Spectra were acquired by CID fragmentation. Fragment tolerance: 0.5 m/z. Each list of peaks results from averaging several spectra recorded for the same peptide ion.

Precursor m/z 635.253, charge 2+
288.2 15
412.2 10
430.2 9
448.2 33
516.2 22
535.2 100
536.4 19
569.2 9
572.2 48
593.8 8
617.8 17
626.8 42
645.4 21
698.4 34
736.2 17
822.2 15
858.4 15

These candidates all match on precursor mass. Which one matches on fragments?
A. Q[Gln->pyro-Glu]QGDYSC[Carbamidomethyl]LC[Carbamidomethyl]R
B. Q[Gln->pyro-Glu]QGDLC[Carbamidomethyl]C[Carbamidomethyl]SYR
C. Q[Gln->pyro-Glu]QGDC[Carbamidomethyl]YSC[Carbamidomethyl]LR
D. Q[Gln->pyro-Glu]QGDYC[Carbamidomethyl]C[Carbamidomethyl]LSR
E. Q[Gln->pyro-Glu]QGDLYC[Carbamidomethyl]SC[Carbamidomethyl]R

Choose C, Q[Gln->pyro-Glu]QGDC[Carbamidomethyl]YSC[Carbamidomethyl]LR. Tally of matched b and y ions: 5 for A, 3 for B, 9 for C, 4 for D and 3 for E.

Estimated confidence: confident
Labelled peaks:
  288.2 y2
  448.2 y3
  535.2 y4
  698.4 y5
  858.4 y6
  516.2 y8²⁺
  412.2 b4
  572.2 b5
  822.2 b7
  430.2 y3-H2O